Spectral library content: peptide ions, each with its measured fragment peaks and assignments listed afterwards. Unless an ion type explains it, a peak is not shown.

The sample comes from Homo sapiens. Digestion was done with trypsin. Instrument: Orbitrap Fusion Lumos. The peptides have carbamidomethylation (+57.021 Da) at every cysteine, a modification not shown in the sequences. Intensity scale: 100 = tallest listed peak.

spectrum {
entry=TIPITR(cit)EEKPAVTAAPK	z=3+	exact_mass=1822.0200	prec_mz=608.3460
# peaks
147.113 : 6.1 [y1]
183.149 : 22.3 [IP-28 internal]
187.144 : 100.0 [a2]
201.123 : 7.7 [VT internal]
211.144 : 8.5 [IP internal]
215.139 : 13.3 [b2]
226.156 : 2.8 [y2-18]
244.166 : 33.7 [y2]
294.182 : 5.8 [b3-18]
312.194 : 5.0 [b3]
315.203 : 4.9 [y3]
377.728 : 12.8 [y8^2]
487.290 : 6.1 [y5]
511.290 : 4.2 [PAVTAA internal]
536.971 : 16.2 [y15^3]
537.305 : 18.1 [y15^3 iso1]
561.810 : 4.2 [y11-18^2]
570.815 : 3.5 [y11^2]
586.358 : 4.8 [y6]
691.371 : 7.8 [y13-17^2]
699.883 : 17.8 [y13^2]
754.446 : 28.4 [y8]
756.420 : 7.1 [y14^2]
756.927 : 7.3 [y14^2 iso1]
796.441 : 13.8 [y15-17^2]
804.952 : 27.4 [y15^2]
882.541 : 6.7 [y9]
1011.584 : 4.9 [y10]
1140.628 : 14.0 [y11]
}
Confidence: strong, 90%

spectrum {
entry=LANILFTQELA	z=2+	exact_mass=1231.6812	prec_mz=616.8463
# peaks
120.080 : 41.6 [imm F]
157.132 : 17.2 [a2]
185.128 : 27.0 [b2]
203.139 : 26.1 [y2]
299.171 : 100.0 [b3]
359.158 : 62.3 [TQE internal]
384.261 : 28.7 [a4]
412.254 : 49.0 [b4]
472.242 : 26.9 [TQEL internal]
506.223 : 35.9 [FTQE internal]
508.314 : 18.5 [b5-17]
525.336 : 26.6 [b5]
672.407 : 27.9 [b6]
756.433 : 22.8 [b7-17]
1030.556 : 29.7 [b9]
}
Confidence: very strong, 99%